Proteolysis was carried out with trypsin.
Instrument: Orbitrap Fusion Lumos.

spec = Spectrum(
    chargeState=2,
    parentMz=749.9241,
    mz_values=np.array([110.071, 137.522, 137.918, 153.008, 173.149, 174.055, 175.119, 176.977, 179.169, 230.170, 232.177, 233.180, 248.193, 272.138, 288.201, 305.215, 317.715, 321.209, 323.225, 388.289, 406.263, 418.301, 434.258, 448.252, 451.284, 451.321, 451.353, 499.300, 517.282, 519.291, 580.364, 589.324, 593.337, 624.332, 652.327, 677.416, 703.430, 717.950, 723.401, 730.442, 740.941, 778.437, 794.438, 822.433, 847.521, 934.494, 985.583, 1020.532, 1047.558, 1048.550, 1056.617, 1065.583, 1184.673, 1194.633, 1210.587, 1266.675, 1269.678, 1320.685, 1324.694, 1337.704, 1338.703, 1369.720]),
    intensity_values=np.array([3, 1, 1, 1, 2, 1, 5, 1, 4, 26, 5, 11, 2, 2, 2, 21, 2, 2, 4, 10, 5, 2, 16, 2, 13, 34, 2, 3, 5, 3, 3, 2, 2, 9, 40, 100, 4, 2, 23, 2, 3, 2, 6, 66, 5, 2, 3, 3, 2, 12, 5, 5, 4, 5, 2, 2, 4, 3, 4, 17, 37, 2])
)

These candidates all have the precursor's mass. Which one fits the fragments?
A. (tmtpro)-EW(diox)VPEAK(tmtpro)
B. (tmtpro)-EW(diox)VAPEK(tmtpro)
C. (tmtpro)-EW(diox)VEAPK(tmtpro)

Best fit: B
Matched ions (b and y): 5 for A, 8 for B and 5 for C.

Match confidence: 90%
Fragment annotation:
677.42	y3
822.43	b4
652.33	b2
451.32	y1
723.40	a3
305.22	cleaved tag
434.26	b1
624.33	a2
794.44	a4
1065.58	y6
847.52	y5
406.26	a1
580.36	y2
730.44	y4-H2O